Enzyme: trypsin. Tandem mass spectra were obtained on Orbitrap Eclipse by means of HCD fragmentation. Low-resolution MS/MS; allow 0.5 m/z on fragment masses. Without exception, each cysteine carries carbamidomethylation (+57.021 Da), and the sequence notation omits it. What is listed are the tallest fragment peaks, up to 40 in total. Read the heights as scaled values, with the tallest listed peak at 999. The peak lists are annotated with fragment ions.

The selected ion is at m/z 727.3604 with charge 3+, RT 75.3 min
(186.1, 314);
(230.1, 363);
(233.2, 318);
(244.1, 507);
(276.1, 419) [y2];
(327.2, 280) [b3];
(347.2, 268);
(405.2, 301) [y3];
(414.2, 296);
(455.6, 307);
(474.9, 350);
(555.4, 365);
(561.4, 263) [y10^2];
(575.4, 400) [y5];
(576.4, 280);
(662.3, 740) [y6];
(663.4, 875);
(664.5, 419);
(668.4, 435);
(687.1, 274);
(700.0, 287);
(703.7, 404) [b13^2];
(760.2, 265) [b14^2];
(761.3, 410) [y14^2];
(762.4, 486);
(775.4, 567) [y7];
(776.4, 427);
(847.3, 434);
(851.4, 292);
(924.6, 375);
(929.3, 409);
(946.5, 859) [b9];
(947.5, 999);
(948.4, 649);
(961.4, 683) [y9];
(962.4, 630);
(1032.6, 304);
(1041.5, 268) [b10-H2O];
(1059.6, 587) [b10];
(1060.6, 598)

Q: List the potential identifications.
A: RAVQFGTGELCDAISAVEEK 99%